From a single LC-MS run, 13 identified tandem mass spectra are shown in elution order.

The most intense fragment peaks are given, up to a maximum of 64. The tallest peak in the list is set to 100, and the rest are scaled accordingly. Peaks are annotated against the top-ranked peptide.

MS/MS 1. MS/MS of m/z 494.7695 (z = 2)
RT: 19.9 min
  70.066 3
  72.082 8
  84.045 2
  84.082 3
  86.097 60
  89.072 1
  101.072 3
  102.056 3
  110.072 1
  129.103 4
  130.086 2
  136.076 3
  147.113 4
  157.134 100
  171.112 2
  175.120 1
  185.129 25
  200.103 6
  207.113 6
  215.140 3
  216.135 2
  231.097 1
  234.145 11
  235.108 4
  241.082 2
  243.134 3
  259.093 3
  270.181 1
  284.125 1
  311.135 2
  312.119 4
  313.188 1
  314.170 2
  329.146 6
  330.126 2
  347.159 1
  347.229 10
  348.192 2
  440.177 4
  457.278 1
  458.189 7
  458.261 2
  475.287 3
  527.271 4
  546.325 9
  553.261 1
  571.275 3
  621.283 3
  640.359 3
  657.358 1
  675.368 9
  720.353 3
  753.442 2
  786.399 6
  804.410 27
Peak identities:
| m/z | ion |
|---|---|
| 147.113 | y1 |
| 234.145 | y2 |
| 347.229 | y3 |
| 475.287 | y4 |
| 546.325 | y5 |
| 675.368 | y6 |
| 804.410 | y7 |
| 185.129 | b2 |
| 314.170 | b3 |
| 129.103 | y1-H2O |
| 130.086 | y1-NH3 |
| 216.135 | y2-H2O |
| 457.278 | y4-H2O |
| 458.261 | y4-NH3 |
| 657.358 | y6-H2O |
| 786.399 | y7-H2O |
| 157.134 | a2 |
| 200.103 | int. AQ |
| 215.140 | int. IE-CO |
| 231.097 | int. EE-CO |
| 241.082 | int. EE-H2O |
| 243.134 | int. IE |
| 259.093 | int. EE |
| 311.135 | int. EAQ-H2O |
| 313.188 | int. AQI |
| 329.146 | int. EAQ |
| 458.189 | int. EEAQ |
| 84.045 | E-H2O immonium |
| 84.082 | K-NH3 immonium |
| 86.097 | L/I immonium |
| 101.072 | Q immonium |
| 102.056 | E immonium |
Candidate peptides:
* AIEEAQISK | 0.99
Bonds covered: 7 of 8; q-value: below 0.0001; From protein: Band 7 protein (Pden_4673, A1BB40); Residues whose order the peaks leave open: A1-I2

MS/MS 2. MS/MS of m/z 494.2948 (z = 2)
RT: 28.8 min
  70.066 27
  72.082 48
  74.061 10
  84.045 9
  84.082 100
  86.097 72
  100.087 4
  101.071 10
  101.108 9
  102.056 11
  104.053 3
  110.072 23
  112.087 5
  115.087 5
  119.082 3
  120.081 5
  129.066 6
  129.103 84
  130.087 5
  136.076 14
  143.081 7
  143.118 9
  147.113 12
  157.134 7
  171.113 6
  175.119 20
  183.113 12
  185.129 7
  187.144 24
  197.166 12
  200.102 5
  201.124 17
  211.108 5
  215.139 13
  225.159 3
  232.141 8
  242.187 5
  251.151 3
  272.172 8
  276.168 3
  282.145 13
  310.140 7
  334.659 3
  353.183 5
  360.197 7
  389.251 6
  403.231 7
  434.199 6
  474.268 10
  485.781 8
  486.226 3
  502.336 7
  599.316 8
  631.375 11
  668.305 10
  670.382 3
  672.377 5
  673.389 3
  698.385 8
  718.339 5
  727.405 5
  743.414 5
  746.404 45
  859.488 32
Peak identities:
| m/z | ion |
|---|---|
| 175.119 | y1 |
| 276.168 | y2 |
| 389.251 | y3 |
| 502.336 | y4 |
| 631.375 | y5 |
| 746.404 | y6 |
| 859.488 | y7 |
| 242.187 | b2 |
| 225.159 | b2-NH3 |
| 101.108 | a1 |
| 485.781 | parent-NH3^2 |
| 74.061 | T immonium |
| 84.045 | E-H2O immonium |
| 84.082 | K-NH3 immonium |
| 86.097 | L/I immonium |
| 102.056 | E immonium |
| 112.087 | R-NH3 immonium |
Candidate peptides:
* KLDEIITR | 0.99
Bonds covered: 7 of 7; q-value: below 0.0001; From protein: YdhG-like domain-containing protein (Pden_2528, A1B521); Residues whose order the peaks leave open: none

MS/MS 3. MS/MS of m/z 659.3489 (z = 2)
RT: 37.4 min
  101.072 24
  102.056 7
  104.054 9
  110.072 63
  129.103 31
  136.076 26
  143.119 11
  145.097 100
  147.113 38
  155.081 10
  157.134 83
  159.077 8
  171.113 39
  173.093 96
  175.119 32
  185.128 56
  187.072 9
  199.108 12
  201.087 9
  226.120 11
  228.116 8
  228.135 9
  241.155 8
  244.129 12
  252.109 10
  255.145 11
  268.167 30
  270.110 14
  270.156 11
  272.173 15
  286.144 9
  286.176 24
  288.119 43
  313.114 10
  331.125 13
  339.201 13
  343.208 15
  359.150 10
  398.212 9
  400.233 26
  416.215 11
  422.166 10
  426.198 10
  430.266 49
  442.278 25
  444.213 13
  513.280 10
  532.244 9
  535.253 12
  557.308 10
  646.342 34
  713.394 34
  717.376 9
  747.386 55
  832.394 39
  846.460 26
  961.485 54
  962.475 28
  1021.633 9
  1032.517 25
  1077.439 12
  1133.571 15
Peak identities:
| m/z | ion |
|---|---|
| 147.113 | y1 |
| 430.266 | y4 |
| 646.342 | y6 |
| 747.386 | y7 |
| 846.460 | y8 |
| 961.485 | y9 |
| 1032.517 | y10 |
| 1133.571 | y11 |
| 185.128 | b2 |
| 286.176 | b3 |
| 129.103 | y1-H2O |
| 268.167 | b3-H2O |
| 339.201 | b4-H2O |
| 157.134 | a2 |
| 270.110 | int. TAD-H2O |
| 288.119 | int. TAD |
| 102.056 | E immonium |
Candidate peptides:
* ALTADVTSEPSVK | 0.99
Bonds covered: 8 of 12; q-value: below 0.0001; From protein: Short-chain dehydrogenase/reductase SDR (Pden_5088, A1BCA4); Residues whose order the peaks leave open: A1-L2, S8-E9, P10-V12

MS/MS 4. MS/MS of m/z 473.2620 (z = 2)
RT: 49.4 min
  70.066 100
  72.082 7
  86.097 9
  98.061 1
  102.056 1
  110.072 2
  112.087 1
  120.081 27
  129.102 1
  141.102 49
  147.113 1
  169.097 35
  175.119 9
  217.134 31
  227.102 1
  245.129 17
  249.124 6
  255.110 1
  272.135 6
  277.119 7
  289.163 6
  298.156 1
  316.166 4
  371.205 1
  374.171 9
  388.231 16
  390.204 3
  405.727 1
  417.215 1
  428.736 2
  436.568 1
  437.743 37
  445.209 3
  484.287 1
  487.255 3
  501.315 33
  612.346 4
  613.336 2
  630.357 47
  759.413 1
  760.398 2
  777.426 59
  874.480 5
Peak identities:
| m/z | ion |
|---|---|
| 175.119 | y1 |
| 289.163 | y2 |
| 388.231 | y3 |
| 501.315 | y4 |
| 630.357 | y5 |
| 777.426 | y6 |
| 874.480 | y7 |
| 437.743 | y7^2 |
| 169.097 | b2 |
| 316.166 | b3 |
| 445.209 | b4 |
| 272.135 | y2-NH3 |
| 371.205 | y3-NH3 |
| 484.287 | y4-NH3 |
| 612.346 | y5-H2O |
| 613.336 | y5-NH3 |
| 759.413 | y6-H2O |
| 760.398 | y6-NH3 |
| 428.736 | y7-H2O^2 |
| 298.156 | b3-H2O |
| 141.102 | a2 |
| 417.215 | a4 |
| 217.134 | int. PF-CO |
| 245.129 | int. PF |
| 249.124 | int. FE-CO |
| 277.119 | int. FE |
| 374.171 | int. PFE |
| 390.204 | int. FEL |
| 487.255 | int. PFEL |
| 70.066 | P immonium |
| 72.082 | V immonium |
| 86.097 | L/I immonium |
| 102.056 | E immonium |
| 112.087 | R-NH3 immonium |
| 120.081 | F immonium |
Candidate peptides:
* APFELVNR | 0.99
Bonds covered: 7 of 7; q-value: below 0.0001; From protein: DNA-directed RNA polymerase subunit beta' (rpoC, A1B017); Residues whose order the peaks leave open: none

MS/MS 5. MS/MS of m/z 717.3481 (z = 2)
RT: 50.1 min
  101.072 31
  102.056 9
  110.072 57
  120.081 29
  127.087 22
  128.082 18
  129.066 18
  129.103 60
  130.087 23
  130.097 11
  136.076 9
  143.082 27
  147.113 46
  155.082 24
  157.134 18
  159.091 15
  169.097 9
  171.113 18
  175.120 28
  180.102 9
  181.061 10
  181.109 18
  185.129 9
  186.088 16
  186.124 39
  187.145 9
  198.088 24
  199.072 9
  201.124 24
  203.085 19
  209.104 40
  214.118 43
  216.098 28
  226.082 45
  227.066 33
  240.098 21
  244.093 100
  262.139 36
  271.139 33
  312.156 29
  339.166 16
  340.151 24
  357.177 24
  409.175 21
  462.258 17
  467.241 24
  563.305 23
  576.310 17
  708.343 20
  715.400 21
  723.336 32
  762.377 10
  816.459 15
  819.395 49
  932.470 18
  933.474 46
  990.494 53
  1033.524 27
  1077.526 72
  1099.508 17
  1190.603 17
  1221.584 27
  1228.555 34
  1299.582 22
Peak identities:
| m/z | ion |
|---|---|
| 147.113 | y1 |
| 262.139 | y2 |
| 462.258 | y4 |
| 563.305 | y5 |
| 723.336 | y6 |
| 933.474 | y8 |
| 467.241 | y8^2 |
| 990.494 | y9 |
| 1077.526 | y10 |
| 1190.603 | y11 |
| 244.093 | b2 |
| 357.177 | b3 |
| 129.103 | y1-H2O |
| 130.087 | y1-NH3 |
| 819.395 | y7-NH3 |
| 226.082 | b2-H2O |
| 227.066 | b2-NH3 |
| 339.166 | b3-H2O |
| 340.151 | b3-NH3 |
| 101.072 | a1 |
| 216.098 | a2 |
| 708.343 | parent-H2O^2 |
| 127.087 | int. GP-CO |
| 155.082 | int. GP |
| 201.124 | int. IS |
Candidate peptides:
* QDISGPLC(+57.02)TSIDK | 0.99
Bonds covered: 9 of 12; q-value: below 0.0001; From protein: Orn/DAP/Arg decarboxylase 2 (Pden_1290, A1B1K1); Residues whose order the peaks leave open: Q1-D2, P6-L7, S10-I11

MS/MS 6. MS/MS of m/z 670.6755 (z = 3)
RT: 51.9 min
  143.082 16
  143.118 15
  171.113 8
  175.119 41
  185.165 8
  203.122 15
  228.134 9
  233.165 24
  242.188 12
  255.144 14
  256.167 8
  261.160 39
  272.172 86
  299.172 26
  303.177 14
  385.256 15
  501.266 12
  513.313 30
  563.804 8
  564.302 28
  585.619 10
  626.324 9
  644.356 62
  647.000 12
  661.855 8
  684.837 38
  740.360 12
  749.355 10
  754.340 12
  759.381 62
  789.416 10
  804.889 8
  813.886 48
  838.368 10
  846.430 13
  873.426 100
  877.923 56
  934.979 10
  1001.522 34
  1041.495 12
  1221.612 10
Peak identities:
| m/z | ion |
|---|---|
| 175.119 | y1 |
| 272.172 | y2 |
| 385.256 | y3 |
| 644.356 | y5 |
| 759.381 | y6 |
| 873.426 | y7 |
| 1001.522 | y8 |
| 501.266 | y8^2 |
| 1221.612 | y10 |
| 684.837 | y11^2 |
| 813.886 | y13^2 |
| 877.923 | y14^2 |
| 585.619 | y14^3 |
| 647.000 | y16^3 |
| 143.082 | b2 |
| 256.167 | b3 |
| 789.416 | b7 |
| 846.430 | b8 |
| 626.324 | b11^2 |
| 749.355 | b13^2 |
| 255.144 | y2-NH3 |
| 804.889 | y13-H2O^2 |
| 740.360 | b13-H2O^2 |
| 242.188 | int. LK |
Candidate peptides:
* AALKEEFGYKNDMQIPR | 0.99
Bonds covered: 15 of 16; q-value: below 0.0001; From protein: Large ribosomal subunit protein uL5 (rplE, A1B039); Residues whose order the peaks leave open: none

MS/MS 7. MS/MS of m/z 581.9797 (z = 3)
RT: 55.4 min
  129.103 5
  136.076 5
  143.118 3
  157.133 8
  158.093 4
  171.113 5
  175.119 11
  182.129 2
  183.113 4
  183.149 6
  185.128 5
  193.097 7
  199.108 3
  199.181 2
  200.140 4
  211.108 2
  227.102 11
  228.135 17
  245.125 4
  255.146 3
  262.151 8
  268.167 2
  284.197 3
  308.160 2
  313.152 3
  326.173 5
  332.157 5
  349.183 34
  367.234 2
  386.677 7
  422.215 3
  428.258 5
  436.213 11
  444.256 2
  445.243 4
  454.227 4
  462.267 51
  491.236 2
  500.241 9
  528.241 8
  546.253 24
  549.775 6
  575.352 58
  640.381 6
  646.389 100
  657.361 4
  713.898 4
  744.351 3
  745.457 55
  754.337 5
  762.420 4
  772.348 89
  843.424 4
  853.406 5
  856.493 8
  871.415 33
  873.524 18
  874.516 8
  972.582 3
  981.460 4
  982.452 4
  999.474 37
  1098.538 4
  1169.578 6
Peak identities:
| m/z | ion |
|---|---|
| 175.119 | y1 |
| 262.151 | y2 |
| 349.183 | y3 |
| 462.267 | y4 |
| 575.352 | y5 |
| 646.389 | y6 |
| 745.457 | y7 |
| 873.524 | y8 |
| 972.582 | y9 |
| 546.253 | b6 |
| 772.348 | b8 |
| 386.677 | b8^2 |
| 871.415 | b9 |
| 436.213 | b9^2 |
| 999.474 | b10 |
| 500.241 | b10^2 |
| 1098.538 | b11 |
| 549.775 | b11^2 |
| 1169.578 | b12 |
| 158.093 | y1-NH3 |
| 245.125 | y2-NH3 |
| 332.157 | y3-NH3 |
| 444.256 | y4-H2O |
| 445.243 | y4-NH3 |
| 856.493 | y8-NH3 |
| 428.258 | y8-H2O^2 |
| 528.241 | b6-H2O |
| 313.152 | b7-H2O^2 |
| 754.337 | b8-H2O |
| 853.406 | b9-H2O |
| 981.460 | b10-H2O |
| 982.452 | b10-NH3 |
| 491.236 | b10-H2O^2 |
| 744.351 | a8 |
| 843.424 | a9 |
| 143.118 | int. VA-CO |
| 157.133 | int. AI-CO |
| 171.113 | int. VA |
| 185.128 | int. AI |
| 199.108 | int. PE-CO |
| 200.140 | int. VQ-CO |
| 227.102 | int. PE |
| 228.135 | int. VQ |
| 284.197 | int. VAI |
| 308.160 | int. PEV-H2O |
| 326.173 | int. PEV |
| 454.227 | int. PEVQ |
Candidate peptides:
* KGDTGSPEVQVAILSSR | 0.99
Bonds covered: 10 of 16; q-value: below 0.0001; From protein: Small ribosomal subunit protein uS15 (rpsO, A1B5Q0); Residues whose order the peaks leave open: K1-S6, P7-E8

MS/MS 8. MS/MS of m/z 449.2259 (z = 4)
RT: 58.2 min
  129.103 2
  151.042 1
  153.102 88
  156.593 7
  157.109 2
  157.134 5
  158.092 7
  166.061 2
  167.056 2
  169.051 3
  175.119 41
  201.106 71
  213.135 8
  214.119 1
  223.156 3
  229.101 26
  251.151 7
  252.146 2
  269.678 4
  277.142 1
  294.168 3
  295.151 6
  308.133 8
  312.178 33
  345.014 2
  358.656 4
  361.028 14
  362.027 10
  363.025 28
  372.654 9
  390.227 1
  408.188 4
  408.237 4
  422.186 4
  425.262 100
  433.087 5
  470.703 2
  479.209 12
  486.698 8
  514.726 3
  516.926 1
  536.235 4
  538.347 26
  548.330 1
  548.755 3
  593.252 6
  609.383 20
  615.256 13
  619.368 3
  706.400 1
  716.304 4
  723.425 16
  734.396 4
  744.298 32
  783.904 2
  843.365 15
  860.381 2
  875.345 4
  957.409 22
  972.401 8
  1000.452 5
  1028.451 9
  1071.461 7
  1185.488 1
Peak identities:
| m/z | ion |
|---|---|
| 175.119 | y1 |
| 312.178 | y2 |
| 156.593 | y2^2 |
| 425.262 | y3 |
| 213.135 | y3^2 |
| 538.347 | y4 |
| 269.678 | y4^2 |
| 609.383 | y5 |
| 723.425 | y6 |
| 229.101 | b2 |
| 972.401 | b8 |
| 486.698 | b8^2 |
| 1071.461 | b9 |
| 536.235 | b9^2 |
| 593.252 | b10^2 |
| 157.109 | y1-H2O |
| 158.092 | y1-NH3 |
| 294.168 | y2-H2O |
| 295.151 | y2-NH3 |
| 408.237 | y3-NH3 |
| 706.400 | y6-NH3 |
| 201.106 | a2 |
| 214.119 | int. VN |
| 223.156 | int. LH-CO |
| 251.151 | int. LH |
| 615.256 | int. PMRDD |
| 744.298 | int. PMRDDE |
Candidate peptides:
* PMPMRDDEVNAILHR | 0.90
Bonds covered: 8 of 14; Residues whose order the peaks leave open: P1-M2, P3-E8

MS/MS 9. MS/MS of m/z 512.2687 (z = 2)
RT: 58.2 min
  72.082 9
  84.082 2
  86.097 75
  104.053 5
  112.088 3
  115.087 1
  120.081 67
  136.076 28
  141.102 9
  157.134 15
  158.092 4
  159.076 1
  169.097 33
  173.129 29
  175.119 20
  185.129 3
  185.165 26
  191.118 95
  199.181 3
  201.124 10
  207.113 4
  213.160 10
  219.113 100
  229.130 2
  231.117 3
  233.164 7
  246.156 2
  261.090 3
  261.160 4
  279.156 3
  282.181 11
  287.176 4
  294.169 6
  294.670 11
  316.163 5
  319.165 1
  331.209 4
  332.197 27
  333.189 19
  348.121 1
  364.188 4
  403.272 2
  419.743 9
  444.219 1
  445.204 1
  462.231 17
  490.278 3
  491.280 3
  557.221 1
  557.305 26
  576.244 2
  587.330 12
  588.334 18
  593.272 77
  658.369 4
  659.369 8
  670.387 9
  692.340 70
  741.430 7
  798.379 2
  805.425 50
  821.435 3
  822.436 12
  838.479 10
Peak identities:
| m/z | ion |
|---|---|
| 175.119 | y1 |
| 246.156 | y2 |
| 333.189 | y3 |
| 462.231 | y4 |
| 593.272 | y5 |
| 692.340 | y6 |
| 805.425 | y7 |
| 219.113 | b2 |
| 332.197 | b3 |
| 158.092 | y1-NH3 |
| 229.130 | y2-NH3 |
| 316.163 | y3-NH3 |
| 444.219 | y4-H2O |
| 445.204 | y4-NH3 |
| 576.244 | y5-NH3 |
| 191.118 | a2 |
| 159.076 | int. SA |
| 185.165 | int. LV-CO |
| 213.160 | int. LV |
| 231.117 | int. VM |
| 233.164 | int. FL-CO |
| 261.090 | int. ME |
| 261.160 | int. FL |
| 348.121 | int. MES |
| 72.082 | V immonium |
| 86.097 | L/I immonium |
| 104.053 | M immonium |
| 112.088 | R-NH3 immonium |
| 120.081 | F immonium |
Candidate peptides:
* AFLVMESAR | 0.99
Bonds covered: 7 of 8; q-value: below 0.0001; From protein: Geranylgeranyl diphosphate synthase (Pden_0399, A1AZ19); Residues whose order the peaks leave open: A1-F2
Further peaks fit a co-eluting peptide: ALPALPEGVR [z=2] - b2 185.129, b3 282.181, y3 331.209, y5 557.305, y6 670.387, y7 741.430, y8 838.479

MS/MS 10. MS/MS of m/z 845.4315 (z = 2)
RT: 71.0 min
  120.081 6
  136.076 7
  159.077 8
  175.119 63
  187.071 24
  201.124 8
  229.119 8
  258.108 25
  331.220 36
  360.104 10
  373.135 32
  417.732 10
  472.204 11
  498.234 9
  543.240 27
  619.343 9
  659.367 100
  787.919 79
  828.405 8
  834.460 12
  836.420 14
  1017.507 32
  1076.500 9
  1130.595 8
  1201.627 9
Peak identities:
| m/z | ion |
|---|---|
| 175.119 | y1 |
| 331.220 | y2 |
| 834.460 | y7 |
| 659.367 | y12^2 |
| 787.919 | y15^2 |
| 187.071 | b2 |
| 258.108 | b3 |
| 373.135 | b4 |
| 472.204 | b5 |
| 543.240 | b6 |
| 1017.507 | y9-NH3 |
| 1130.595 | y10-NH3 |
| 1201.627 | y11-NH3 |
| 159.077 | a2 |
| 836.420 | parent-H2O^2 |
| 201.124 | int. VE-CO |
| 229.119 | int. VE |
| 120.081 | F immonium |
Candidate peptides:
* DAADVAIAEGFAVERR | 0.99
Bonds covered: 9 of 15; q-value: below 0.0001; From protein: Large ribosomal subunit protein bL9 (rplI, A1B0F6); Residues whose order the peaks leave open: I7-E9, G10-E14

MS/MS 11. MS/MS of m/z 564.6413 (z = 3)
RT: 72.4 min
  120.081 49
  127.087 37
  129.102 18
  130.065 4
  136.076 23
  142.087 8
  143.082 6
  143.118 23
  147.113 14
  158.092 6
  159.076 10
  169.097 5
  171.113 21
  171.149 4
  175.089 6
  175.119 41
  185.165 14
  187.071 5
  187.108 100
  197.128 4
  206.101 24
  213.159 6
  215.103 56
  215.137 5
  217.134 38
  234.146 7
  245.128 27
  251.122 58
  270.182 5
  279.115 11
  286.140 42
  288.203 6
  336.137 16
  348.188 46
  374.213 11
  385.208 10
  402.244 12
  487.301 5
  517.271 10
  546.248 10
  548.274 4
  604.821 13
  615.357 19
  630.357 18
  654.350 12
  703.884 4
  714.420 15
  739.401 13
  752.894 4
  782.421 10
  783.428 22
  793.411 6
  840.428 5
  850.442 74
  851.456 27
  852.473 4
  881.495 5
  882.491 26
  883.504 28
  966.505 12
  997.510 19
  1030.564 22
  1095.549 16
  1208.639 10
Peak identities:
| m/z | ion |
|---|---|
| 175.119 | y1 |
| 374.213 | y3 |
| 487.301 | y4 |
| 615.357 | y5 |
| 714.420 | y6 |
| 966.505 | y8 |
| 1095.549 | y9 |
| 548.274 | y9^2 |
| 1208.639 | y10 |
| 604.821 | y10^2 |
| 654.350 | y11^2 |
| 703.884 | y12^2 |
| 739.401 | y13^2 |
| 215.103 | b2 |
| 286.140 | b3 |
| 385.208 | b4 |
| 158.092 | y1-NH3 |
| 187.108 | a2 |
| 270.182 | int. VAV |
Candidate peptides:
* DVAVVIEDHVQLAQR | 0.99
Bonds covered: 11 of 14; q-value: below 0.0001; From protein: Thiamine monophosphate synthase (Pden_3697, A1B8C0); Residues whose order the peaks leave open: D1-V2, D8-H9, A13-Q14

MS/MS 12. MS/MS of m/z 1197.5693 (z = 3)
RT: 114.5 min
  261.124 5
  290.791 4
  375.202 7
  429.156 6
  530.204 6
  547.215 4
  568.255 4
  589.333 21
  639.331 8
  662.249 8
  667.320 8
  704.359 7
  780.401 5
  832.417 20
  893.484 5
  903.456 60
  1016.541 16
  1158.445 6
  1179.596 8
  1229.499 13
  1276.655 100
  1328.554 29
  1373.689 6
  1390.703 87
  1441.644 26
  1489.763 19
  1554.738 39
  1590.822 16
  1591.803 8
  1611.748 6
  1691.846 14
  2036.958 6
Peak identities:
| m/z | ion |
|---|---|
| 375.202 | y3 |
| 589.333 | y5 |
| 704.359 | y6 |
| 832.417 | y7 |
| 903.456 | y8 |
| 1016.541 | y9 |
| 1179.596 | y10 |
| 1276.655 | y11 |
| 1390.703 | y12 |
| 1489.763 | y13 |
| 1590.822 | y14 |
| 1691.846 | y15 |
| 2036.958 | y19 |
| 547.215 | b5 |
| 662.249 | b6 |
| 1158.445 | b10 |
| 1229.499 | b11 |
| 1328.554 | b12 |
| 1441.644 | b13 |
| 1554.738 | b14 |
| 1611.748 | b15 |
| 1373.689 | y12-NH3 |
| 261.124 | int. PY |
| 568.255 | int. PHDFA |
| 667.320 | int. PHDFAV |
Candidate peptides:
* ASEC(+57.02)VDPHDFAVLIGC(+57.02)GATTVNPYLAQDTLAER | 0.99
Bonds covered: 20 of 32; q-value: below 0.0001; From protein: Glutamate synthase [NADPH] large chain (Pden_0488, A1AZA6); Residues whose order the peaks leave open: A1-V5, P7-F10, C16-A18, T29-L30, A31-R33

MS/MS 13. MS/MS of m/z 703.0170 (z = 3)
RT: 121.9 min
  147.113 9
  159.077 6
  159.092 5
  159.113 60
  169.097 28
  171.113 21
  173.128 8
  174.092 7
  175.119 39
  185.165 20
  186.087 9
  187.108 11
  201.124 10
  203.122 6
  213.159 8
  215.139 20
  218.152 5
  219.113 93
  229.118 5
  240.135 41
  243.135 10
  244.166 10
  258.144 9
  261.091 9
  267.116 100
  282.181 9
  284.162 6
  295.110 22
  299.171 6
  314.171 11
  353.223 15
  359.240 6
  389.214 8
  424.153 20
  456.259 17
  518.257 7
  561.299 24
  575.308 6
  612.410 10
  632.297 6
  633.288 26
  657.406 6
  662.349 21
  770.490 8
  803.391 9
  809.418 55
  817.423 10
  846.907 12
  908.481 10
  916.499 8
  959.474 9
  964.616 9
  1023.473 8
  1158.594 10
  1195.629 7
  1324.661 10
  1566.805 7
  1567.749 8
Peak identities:
| m/z | ion |
|---|---|
| 175.119 | y1 |
| 359.240 | y3 |
| 561.299 | y5 |
| 662.349 | y6 |
| 809.418 | y7 |
| 908.481 | y8 |
| 1158.594 | y10 |
| 186.087 | b2 |
| 456.259 | y4-H2O |
Candidate peptides:
* ANSTEYGLISYVFTSDLAR | 0.90
Bonds covered: 8 of 18; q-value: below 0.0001; From protein: Succinate semialdehyde dehydrogenase (Pden_0243, A1AYL3); Residues whose order the peaks leave open: A1-N2, S3-I9, S10-Y11, S15-D16, L17-A18

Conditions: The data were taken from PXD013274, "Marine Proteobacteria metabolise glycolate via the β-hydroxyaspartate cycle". The sample analysed here came from Paracoccus denitrificans PD1222. Digestion enzyme: trypsin. Measured on Q Exactive.